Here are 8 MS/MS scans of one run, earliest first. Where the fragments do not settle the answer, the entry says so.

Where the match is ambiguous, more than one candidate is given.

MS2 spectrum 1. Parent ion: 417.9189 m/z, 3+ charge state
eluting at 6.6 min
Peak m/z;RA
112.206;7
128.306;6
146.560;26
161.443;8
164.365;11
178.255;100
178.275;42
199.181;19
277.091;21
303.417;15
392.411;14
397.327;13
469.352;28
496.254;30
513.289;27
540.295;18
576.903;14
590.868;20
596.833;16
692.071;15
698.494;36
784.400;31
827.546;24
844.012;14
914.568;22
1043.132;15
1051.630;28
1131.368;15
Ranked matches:
1. LLPKKTESHKA | 0.99
Elemental formula: C56H98N16O16; Bond coverage: 6 of 10; Order not fixed by the main ion series: P3-K4, K5-T6, K10-A11
Marked peaks:
c6: 698.494
z7: 784.400
c9: 1051.630
c4: 469.352
y9 2+: 513.289
c7: 827.546
c8: 914.568
a2: 199.181

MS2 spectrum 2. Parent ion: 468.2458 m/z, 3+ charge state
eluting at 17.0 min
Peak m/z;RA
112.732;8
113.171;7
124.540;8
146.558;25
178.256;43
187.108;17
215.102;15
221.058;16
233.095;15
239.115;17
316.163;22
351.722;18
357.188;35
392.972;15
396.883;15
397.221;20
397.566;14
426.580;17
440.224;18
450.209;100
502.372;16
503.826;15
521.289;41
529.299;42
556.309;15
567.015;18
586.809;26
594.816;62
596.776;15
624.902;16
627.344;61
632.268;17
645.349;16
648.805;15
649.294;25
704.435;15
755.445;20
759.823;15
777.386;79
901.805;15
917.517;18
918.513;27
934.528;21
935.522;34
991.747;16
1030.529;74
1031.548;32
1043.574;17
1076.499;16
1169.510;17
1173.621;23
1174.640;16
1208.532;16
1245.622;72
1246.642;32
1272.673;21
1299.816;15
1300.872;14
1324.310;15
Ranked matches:
1. DVMASQKRPSQR | 0.99
Elemental formula: C56H99N21O19S; Bond coverage: 6 of 11; Order not fixed by the main ion series: D1-V2, A4-Q6, R8-P9, S10-Q11
Marked peaks:
c7: 777.386
c9: 1030.529
c11: 1245.622
y10 2+: 594.816
z5: 627.344
y9 2+: 529.299
z9 2+: 521.289
z10 2+: 586.809
c6: 649.294
z10+H: 1173.621
z11+H: 1272.673
z6: 755.445
b6: 632.268
a2: 187.108
b2: 215.102

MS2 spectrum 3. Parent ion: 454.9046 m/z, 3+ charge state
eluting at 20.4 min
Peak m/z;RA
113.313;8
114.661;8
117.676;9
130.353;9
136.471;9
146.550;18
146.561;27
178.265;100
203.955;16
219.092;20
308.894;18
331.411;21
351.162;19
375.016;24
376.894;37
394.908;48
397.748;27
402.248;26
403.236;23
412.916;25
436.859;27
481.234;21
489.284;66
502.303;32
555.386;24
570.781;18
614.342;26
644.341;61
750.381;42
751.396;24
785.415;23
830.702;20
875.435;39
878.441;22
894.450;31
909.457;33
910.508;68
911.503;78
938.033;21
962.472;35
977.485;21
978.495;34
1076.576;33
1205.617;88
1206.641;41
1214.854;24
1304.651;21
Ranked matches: unidentified

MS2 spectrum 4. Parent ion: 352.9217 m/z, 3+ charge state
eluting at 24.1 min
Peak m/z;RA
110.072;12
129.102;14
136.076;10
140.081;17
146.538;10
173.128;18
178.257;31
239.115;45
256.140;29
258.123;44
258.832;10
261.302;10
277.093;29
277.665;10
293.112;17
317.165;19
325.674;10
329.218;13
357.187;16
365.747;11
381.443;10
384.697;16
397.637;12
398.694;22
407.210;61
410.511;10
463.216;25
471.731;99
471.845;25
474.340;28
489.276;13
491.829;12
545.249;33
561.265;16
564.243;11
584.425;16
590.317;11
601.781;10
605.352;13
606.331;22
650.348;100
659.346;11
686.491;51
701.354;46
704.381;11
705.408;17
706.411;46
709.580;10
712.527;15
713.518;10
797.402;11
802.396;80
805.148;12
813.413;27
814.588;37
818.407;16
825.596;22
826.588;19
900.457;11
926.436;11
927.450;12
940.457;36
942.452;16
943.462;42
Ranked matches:
1. KSIKIVKKL | 0.90
Elemental formula: C50H97N13O11; Bond coverage: 5 of 8; Order not fixed by the main ion series: K1-I3, I5-V6
Marked peaks:
c6: 686.491
c7: 814.588
c4: 474.340
c8 2+: 471.845
z5: 584.425
z6: 712.527
b3: 329.218

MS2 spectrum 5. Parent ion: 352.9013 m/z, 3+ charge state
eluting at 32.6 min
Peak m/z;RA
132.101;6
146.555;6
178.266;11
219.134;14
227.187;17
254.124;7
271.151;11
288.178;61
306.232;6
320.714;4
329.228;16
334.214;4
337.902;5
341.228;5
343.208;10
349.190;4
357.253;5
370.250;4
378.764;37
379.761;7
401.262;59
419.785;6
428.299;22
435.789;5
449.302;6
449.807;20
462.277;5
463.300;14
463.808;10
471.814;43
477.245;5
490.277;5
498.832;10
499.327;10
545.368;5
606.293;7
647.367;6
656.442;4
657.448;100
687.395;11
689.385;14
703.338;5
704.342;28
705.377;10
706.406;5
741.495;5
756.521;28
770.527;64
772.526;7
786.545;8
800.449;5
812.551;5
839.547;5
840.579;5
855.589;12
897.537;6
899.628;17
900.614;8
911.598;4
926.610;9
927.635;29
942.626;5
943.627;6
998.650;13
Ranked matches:
1. NRIKKVVSI | 0.99
Elemental formula: C47H89N15O12; Bond coverage: 7 of 8; Order not fixed by the main ion series: N1-R2
Marked peaks:
c5: 657.448
z7: 770.527
c2: 288.178
c3: 401.262
c8 2+: 471.814
c6 2+: 378.764
z8+H: 927.635
c6: 756.521
c7 2+: 428.299
c5 2+: 329.228
y2: 219.134
b8 2+: 463.300
c7: 855.589
b2: 271.151
y7: 786.545
b2-NH3: 254.124
b7 2+: 419.785
y1: 132.101
y5: 545.368
c8: 942.626
b6 2+: 370.250
b5 2+: 320.714
y6-NH3: 656.442

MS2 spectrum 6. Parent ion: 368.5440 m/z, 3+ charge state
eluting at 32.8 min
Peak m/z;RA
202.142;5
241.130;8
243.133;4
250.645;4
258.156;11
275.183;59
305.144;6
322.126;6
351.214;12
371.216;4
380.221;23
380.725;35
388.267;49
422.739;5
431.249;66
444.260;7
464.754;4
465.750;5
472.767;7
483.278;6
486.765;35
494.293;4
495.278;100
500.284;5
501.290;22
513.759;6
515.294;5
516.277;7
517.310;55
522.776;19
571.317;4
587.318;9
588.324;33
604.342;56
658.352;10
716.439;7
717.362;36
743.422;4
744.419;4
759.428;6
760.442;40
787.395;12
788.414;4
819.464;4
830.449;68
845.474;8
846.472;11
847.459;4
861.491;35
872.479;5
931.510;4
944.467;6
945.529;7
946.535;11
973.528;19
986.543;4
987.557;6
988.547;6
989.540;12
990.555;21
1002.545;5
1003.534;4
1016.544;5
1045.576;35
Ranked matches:
1. TRLESRTQL | 0.99
Elemental formula: C45H82N16O16; Bond coverage: 8 of 8; Order not fixed by the main ion series: none
Marked peaks:
c8 2+: 495.278
z7: 830.449
c7 2+: 431.249
c2: 275.183
y5: 604.342
y4: 517.310
c3: 388.267
c6: 760.442
z6: 717.362
c6 2+: 380.725
c7: 861.491
b8 2+: 486.765
z5: 588.324
z4: 501.290
c8: 989.540
b2: 258.156
y7: 846.472
b5: 587.318
b2-NH3: 241.130
z8+H: 987.557
c8-H: 988.547
b7 2+: 422.739
b4: 500.284
z8: 986.543
b6: 743.422
y2-NH3: 243.133
b4 2+: 250.645

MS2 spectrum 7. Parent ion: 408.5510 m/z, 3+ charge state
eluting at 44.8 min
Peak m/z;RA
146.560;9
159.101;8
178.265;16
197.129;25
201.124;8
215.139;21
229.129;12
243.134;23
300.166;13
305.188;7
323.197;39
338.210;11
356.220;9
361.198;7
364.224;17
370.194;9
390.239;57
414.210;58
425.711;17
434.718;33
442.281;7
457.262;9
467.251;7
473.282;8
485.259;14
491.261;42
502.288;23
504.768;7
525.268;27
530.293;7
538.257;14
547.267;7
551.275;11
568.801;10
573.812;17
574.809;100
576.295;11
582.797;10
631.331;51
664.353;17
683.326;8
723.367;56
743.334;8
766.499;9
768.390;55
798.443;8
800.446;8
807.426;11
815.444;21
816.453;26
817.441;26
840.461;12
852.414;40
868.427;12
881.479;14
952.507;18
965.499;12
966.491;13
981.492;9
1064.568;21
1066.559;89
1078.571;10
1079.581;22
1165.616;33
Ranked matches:
1. EIIEEHLANR | 0.99
Elemental formula: C52H86N16O18; Bond coverage: 9 of 9; Order not fixed by the main ion series: none
Marked peaks:
c9: 1066.559
z6: 723.367
c6: 768.390
c5: 631.331
y8 2+: 491.261
z7: 852.414
y7 2+: 434.718
b9 2+: 525.268
b2: 243.134
c4: 502.288
z9+H: 1079.581
a2: 215.139
c8: 952.507
y7-H2O 2+: 425.711
b4: 485.259
c7: 881.479
y7: 868.427
z8: 965.499
b3-H2O: 338.210
z9: 1078.571
z4: 457.262
y6 2+: 370.194
y8: 981.492
b3: 356.220
y4: 473.282
z1: 159.101
y6-H2O 2+: 361.198
b4-H2O: 467.251

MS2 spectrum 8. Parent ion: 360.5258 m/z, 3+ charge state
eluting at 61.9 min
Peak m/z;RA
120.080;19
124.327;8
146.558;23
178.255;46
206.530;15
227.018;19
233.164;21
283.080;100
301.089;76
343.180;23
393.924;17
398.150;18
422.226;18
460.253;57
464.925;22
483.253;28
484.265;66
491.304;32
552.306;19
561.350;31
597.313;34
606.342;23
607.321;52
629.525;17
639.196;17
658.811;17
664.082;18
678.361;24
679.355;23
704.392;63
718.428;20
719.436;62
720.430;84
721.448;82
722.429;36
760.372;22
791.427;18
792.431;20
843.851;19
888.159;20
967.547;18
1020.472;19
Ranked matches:
1. FRYHGLSSL | 0.70
2. another sequence or form | 0.30
Marked peaks:
c3: 484.265
z5: 460.253
z6: 597.313
c8 2+: 483.253
z7: 760.372
imm F: 120.080
c6: 791.427

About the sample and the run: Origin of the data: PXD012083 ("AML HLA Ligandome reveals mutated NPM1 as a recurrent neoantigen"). Sample: Homo sapiens. Conditions of this sample: clinical group: acute myeloid leukemia; extract: HLA-bound peptides (immunoprecipitation). The peptides under study were measured in the absence of a protease digestion step. The fragmentation method was EThcD.